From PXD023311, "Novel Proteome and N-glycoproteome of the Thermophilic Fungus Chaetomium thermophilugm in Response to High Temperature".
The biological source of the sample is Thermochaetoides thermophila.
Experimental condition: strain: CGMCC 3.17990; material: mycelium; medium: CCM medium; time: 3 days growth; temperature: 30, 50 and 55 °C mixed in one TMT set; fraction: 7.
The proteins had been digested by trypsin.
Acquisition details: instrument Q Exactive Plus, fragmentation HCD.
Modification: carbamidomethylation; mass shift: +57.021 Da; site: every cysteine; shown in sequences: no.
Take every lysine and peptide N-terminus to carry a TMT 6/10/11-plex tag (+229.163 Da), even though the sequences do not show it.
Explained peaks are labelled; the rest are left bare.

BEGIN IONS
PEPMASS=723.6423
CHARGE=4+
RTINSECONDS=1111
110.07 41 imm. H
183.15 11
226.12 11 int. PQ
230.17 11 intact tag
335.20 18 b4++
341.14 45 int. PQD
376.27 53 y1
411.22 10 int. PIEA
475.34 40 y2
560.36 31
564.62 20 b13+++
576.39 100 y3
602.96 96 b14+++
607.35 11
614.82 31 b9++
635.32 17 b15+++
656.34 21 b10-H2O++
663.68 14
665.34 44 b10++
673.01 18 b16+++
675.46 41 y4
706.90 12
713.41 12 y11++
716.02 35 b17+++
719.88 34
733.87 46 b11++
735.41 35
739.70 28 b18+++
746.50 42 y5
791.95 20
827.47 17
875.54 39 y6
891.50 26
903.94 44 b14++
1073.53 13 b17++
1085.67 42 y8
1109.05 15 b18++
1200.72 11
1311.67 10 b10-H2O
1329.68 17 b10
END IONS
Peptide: ARPDESTIETHPQDPIEAVTVK
Estimated confidence: 0.99
PTMs: only the fixed ones; Calculated monoisotopic mass: 2890.5442 Da; Matched intensity: 81%; Bond coverage: 13 of 21; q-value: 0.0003; Order taken from the database: A1-D4, E5-E9, P12-Q13